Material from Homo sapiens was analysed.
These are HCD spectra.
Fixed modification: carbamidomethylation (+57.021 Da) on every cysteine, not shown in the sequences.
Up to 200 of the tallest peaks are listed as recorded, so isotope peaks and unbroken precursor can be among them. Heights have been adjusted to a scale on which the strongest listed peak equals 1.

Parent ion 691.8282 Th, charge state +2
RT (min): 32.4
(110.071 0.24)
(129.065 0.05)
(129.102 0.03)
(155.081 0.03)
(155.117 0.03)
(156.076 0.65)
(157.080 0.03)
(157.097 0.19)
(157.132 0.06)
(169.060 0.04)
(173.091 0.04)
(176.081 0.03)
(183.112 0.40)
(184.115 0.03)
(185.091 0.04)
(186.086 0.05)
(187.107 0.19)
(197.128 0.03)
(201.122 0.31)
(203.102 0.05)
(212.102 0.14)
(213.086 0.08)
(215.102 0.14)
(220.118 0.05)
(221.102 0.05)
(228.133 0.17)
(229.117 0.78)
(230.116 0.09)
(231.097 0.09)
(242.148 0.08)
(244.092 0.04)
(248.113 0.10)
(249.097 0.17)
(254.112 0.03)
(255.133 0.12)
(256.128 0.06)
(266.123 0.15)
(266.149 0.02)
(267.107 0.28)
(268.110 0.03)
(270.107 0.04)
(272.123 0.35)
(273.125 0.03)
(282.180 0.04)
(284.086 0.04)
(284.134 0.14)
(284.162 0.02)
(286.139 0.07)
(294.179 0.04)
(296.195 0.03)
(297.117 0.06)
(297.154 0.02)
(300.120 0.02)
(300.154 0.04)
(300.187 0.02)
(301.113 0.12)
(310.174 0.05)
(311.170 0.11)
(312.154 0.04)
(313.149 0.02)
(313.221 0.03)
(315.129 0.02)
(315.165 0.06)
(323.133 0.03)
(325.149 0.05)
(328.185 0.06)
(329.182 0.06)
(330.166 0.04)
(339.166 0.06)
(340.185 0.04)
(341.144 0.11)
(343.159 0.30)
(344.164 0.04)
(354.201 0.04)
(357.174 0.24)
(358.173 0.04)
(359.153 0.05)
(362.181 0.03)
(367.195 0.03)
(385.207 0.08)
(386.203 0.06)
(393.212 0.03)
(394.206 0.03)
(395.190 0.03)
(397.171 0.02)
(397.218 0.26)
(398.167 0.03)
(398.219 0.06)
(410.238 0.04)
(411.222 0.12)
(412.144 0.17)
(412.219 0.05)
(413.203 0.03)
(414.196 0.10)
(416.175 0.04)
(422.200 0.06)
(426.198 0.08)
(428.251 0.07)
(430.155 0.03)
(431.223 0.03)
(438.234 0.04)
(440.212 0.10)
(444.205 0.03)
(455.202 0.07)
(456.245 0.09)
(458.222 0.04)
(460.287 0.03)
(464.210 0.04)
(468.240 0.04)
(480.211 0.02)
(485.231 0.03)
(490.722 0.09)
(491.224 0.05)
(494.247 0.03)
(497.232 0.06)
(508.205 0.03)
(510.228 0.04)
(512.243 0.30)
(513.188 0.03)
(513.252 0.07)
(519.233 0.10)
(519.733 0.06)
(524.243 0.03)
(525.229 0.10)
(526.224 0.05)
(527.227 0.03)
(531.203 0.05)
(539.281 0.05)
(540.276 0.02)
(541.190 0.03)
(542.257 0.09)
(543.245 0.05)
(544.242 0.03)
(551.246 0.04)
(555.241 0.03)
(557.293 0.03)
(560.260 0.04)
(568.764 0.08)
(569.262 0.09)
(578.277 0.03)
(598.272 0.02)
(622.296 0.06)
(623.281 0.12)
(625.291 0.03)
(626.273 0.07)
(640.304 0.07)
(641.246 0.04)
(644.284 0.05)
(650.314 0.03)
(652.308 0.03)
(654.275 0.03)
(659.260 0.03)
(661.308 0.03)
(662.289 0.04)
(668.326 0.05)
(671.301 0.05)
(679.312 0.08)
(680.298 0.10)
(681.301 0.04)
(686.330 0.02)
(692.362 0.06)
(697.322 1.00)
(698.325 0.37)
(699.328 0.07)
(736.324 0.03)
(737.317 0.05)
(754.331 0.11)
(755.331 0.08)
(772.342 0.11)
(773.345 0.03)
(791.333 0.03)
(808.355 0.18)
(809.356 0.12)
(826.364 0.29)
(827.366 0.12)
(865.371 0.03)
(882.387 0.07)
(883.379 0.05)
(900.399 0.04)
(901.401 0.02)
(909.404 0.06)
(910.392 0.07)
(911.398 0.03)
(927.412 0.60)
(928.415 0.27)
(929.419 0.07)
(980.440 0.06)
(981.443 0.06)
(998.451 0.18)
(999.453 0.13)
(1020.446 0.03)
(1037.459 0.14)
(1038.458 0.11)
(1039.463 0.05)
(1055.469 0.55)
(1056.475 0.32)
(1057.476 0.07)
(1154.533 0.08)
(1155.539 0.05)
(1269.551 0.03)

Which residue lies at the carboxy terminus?
H (histidine).

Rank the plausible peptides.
{"LDVGATEGQDLQH": "99%"}

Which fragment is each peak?
y6 at 697.322, b2 at 229.117, y1 at 156.076, y8 at 927.412, y10 at 1055.469, y6 M+1 at 698.325, DVG internal at 272.123, y10 M+1 at 1056.475, a2 at 201.122, y4 at 512.243, DVGA internal at 343.159, y7 at 826.364, y2-17 at 267.107, y8 M+1 at 928.415, y3 at 397.218, QDL internal at 357.174, imm H at 110.071, DV-28 internal at 187.107, VG internal at 157.097, y7-18 at 808.355, y9 at 998.451, VGA internal at 228.133, y2-18 at 266.123, y2 at 284.134, DV internal at 215.102, y10-18 at 1037.459, y9 M+1 at 999.453, y7 M+1 at 827.366, y7-18 M+1 at 809.356, GQD internal at 301.113, y5-17 at 623.281, y10-18 M+1 at 1038.458, y10-18^2+ at 519.233, y6-17 at 680.298, GQDL internal at 414.196, y9-18^2+ at 490.722, TE internal at 231.097, b5 at 456.245, y11-17^2+ at 569.262, y11-18^2+ at 568.764, LQ internal at 242.148, TE-18 internal at 213.086, y11 at 1154.533, b4 at 385.207, y6-18 at 679.312, y8-18^2+ at 455.202, a5 at 428.251, y10 M+2 at 1057.476, y5 at 640.304, y8-17 at 910.392, y6 M+2 at 699.328, y8 M+2 at 929.419, y10-18^2+ M+1 at 519.733, VGAT internal at 329.182, b3 at 328.185, y9-18 M+1 at 981.443, y5-18 at 622.296, y9-18 at 980.440, y8-18 at 909.404, y3 M+1 at 398.219, EGQ-18 internal at 297.117, GA internal at 129.065, b7-18 at 668.326, b6-18 at 539.281, GQ internal at 186.086, y11 M+1 at 1155.539, GATE internal at 359.153, y10-18 M+2 at 1039.463, TE-28 internal at 203.102, b3-18 at 310.174, y9-18^2+ M+1 at 491.224, AT internal at 173.091, TEGQ internal at 416.175, DVGA internal M+1 at 344.164, y8^2+ at 464.210, QD internal at 244.092, b5-18 at 438.234, y6-17 M+1 at 681.301, b4-18 at 367.195, QDLQ internal at 485.231, VG-28 internal at 129.102, y1 M+1 at 157.080, EGQD internal at 430.155, y2-17 M+1 at 268.110, AT-18 internal at 155.081, DVG internal M+1 at 273.125, b6 at 557.293, y8-17 M+1 at 911.398, b7 at 686.330, EGQ internal at 315.129, a3 at 300.187